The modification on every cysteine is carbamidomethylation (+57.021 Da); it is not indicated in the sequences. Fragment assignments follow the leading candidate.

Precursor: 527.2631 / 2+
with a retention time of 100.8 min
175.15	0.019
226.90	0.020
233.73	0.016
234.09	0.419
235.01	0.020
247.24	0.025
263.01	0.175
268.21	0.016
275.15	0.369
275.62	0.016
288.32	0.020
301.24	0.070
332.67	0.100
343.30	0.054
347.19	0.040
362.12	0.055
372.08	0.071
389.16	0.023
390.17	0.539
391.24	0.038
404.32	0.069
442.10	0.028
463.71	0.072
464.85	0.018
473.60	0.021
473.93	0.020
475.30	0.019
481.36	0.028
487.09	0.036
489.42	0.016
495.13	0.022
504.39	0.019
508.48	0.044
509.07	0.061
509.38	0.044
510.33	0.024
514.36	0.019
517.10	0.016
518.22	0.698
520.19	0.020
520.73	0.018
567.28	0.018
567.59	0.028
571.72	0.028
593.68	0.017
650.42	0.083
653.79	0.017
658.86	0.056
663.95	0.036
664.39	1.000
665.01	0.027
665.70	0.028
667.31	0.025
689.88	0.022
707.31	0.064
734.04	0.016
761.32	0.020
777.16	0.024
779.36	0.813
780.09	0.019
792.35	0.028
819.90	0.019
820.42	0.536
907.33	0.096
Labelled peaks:
234.09,y2+
247.24,a2+
275.15,b2+
332.67,y6++
347.19,y3+
362.12,a3+
372.08,b3-H2O+
390.17,b3+
391.24,b3+ isotope
404.32,y4+
463.71,y8++
487.09,b4+
518.22,precursor-H2O++
650.42,b5+
664.39,y6+
707.31,b6+
761.32,y7-H2O+
779.36,y7+
792.35,a7+
820.42,b7+
907.33,b8+
Sequence: [Formyl]-VFDPYGLSK
P(correct): 90%
Lower-ranked matches: none in contention
Elemental formula: C50H72N10O15
Intensity explained: 80%
Cleavages seen: 8 of 8
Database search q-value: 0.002
Taxon: Prymnesium parvum
Precursor neutral mass: 1052.512 Da
Residues whose order the peaks leave open: none

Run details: Organism of origin: Prymnesium parvum. Recorded for this sample: strain: 12B1; material: lyophilized cell pellet; extract: tryptic peptides (urea/SDS lysate). Proteins were cut into peptides with trypsin. Data were collected with CID fragmentation on Orbitrap Fusion. Fragment tolerance: 0.5 m/z.